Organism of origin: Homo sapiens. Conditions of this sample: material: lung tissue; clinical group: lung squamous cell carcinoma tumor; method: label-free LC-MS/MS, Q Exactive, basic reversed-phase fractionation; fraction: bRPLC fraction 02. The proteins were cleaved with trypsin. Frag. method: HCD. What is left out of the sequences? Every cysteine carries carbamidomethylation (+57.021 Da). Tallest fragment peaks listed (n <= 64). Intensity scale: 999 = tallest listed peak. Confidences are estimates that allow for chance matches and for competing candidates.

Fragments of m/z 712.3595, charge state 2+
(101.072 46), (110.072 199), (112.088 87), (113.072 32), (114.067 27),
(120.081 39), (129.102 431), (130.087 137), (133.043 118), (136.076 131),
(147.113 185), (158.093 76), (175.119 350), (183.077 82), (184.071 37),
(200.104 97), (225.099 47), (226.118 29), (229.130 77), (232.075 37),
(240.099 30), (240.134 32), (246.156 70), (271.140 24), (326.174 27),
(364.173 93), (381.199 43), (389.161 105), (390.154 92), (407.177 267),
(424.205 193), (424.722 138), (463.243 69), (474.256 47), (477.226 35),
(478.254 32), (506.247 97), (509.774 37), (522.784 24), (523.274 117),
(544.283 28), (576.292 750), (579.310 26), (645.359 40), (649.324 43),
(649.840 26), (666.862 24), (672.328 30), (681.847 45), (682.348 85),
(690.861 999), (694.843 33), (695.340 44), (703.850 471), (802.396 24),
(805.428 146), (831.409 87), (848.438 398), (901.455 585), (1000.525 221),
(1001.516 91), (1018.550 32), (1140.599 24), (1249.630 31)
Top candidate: [Carbamyl]-SHRVPLDVACAR
Confidence: probable
Also possible: -
Calculated monoisotopic mass: 1422.7150 Da; Precursor error: -7.4 ppm; Explained intensity: 58%; Backbone bonds with an ion: 7 of 11; From protein: Plectin (PLEC, Q15149); Protein positions: 3286-3297; Taxon: Homo sapiens; Measured neutral mass: 1422.704 Da
Matched peaks: 576.292: y5, 901.455: y8, 703.850: precursor-NH3^2, 848.438: b7, 175.119: y1, 407.177: b3-NH3, 1000.525: y9, 110.072: imm H, 424.205: b3, 424.722: b7^2, 133.043: imm C(cam), 523.274: b4, 389.161: y3-NH3, 506.247: b4-NH3, 1001.516: b9-NH3, 112.088: imm R-NH3, 831.409: b7-NH3, 229.130: y2-NH3, 158.093: y1-NH3, 246.156: y2, 474.256: b8^2, 232.075: internal AC, 509.774: b9^2, 477.226: y4, 1018.550: b9, 326.174: internal PLD